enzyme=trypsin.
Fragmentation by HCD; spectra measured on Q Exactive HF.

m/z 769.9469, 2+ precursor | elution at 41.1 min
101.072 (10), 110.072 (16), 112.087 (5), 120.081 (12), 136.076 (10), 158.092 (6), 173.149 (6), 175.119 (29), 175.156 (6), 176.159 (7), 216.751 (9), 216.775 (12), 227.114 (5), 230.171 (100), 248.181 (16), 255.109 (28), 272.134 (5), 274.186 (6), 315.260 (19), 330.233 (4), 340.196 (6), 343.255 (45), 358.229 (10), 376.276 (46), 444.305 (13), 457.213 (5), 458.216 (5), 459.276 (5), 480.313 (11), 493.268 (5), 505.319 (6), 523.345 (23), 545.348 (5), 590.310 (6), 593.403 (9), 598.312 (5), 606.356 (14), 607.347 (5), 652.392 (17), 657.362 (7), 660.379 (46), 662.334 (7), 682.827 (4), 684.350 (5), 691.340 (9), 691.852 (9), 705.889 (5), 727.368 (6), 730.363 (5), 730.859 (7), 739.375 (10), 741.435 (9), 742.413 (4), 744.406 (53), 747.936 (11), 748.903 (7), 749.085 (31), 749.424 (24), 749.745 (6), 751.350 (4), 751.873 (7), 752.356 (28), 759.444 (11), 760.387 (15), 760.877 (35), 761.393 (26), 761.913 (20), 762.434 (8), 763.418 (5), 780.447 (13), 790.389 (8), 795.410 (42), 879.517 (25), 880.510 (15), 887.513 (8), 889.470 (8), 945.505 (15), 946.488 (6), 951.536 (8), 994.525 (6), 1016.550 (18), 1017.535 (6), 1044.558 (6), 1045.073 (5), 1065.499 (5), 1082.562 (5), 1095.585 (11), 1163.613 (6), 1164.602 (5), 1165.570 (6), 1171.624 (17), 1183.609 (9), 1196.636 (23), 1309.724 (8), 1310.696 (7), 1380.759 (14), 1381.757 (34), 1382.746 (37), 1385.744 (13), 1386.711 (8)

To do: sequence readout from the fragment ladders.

Given a precursor m/z of 769.9469 and a charge of 2+, the neutral mass equals 1537.879 Da.

The y ladder begins at 19.018 (water plus a proton) and is read from the C-terminus:
y1 376.276: +357.258 = K(+229.16)
y2 523.345: +147.069 = F
y3 652.392: +129.047 = E
y4 780.447: +128.055 = Q
y5 879.517: +99.070 = V
y7 1095.585: +216.068 = maybe D + T, or E + S; order not shown
y8 1196.636: +101.051 = T
What is left from the last y ion to MH+: 342.25 = L/I with the terminal +229.16

b series, N-terminal residue first, counted from a proton (1.007):
b1 343.255: +342.248 = L/I with the terminal +229.16
b2 444.305: +101.050 = T
b3 545.348: +101.043 = T
b4 660.379: +115.031 = D
b5 759.444: +99.065 = V
b6 887.513: +128.069 = Q
b7 1016.550: +129.037 = E
b8 1163.613: +147.063 = F
Gap from the last b ion to MH+ - H2O: 357.26 = K(+229.16)

[TMT6plex]-LTTDVQEFK[TMT6plex] is the matched peptide, and its calculated mass is 1537.876 Da. The steps do not tell L from I, so the letters chosen there are not shown by the ladders.

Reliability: 0.99
Annotated peaks:
| m/z | ion |
|---|---|
| 376.276 | y(1) |
| 523.345 | y(2) |
| 652.392 | y(3) |
| 780.447 | y(4) |
| 879.517 | y(5) |
| 1095.585 | y(7) |
| 1196.636 | y(8) |
| 343.255 | b(1) |
| 444.305 | b(2) |
| 545.348 | b(3) |
| 660.379 | b(4) |
| 759.444 | b(5) |
| 887.513 | b(6) |
| 1016.550 | b(7) |
| 1163.613 | b(8) |
| 762.434 | y(4)-H2O |
| 763.418 | y(4)-NH3 |
| 590.310 | y(8)-NH3++ |
| 741.435 | b(5)-H2O |
| 315.260 | a(1) |
| 101.072 | Imm-Q |
| 120.081 | Imm-F |
| 230.171 | cleaved tag |